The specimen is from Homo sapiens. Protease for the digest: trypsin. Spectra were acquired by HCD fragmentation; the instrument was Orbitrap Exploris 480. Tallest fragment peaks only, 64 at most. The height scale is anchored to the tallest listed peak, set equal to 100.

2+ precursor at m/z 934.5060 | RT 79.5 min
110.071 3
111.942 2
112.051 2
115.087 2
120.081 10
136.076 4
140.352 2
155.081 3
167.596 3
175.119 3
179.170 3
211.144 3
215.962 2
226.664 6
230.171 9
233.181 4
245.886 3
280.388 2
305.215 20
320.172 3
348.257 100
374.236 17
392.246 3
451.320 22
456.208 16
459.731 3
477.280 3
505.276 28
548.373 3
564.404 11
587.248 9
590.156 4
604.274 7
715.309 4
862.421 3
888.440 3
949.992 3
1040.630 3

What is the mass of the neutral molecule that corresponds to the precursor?
In daltons, 1866.997, from (m/z − 1.00728) × 2.

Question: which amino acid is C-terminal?
It is lysine (K).

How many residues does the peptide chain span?
10 residues.

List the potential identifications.
[TMTpro]-C[Trioxidation]MQLTDFILK[TMTpro]
Assignment confidence: high

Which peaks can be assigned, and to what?
* 451.32 = y1
* 305.22 = tag ion
* 456.21 = b1
* 564.40 = y2
* 120.08 = F immonium
* 587.25 = b2
* 715.31 = b3
* 1040.63 = y6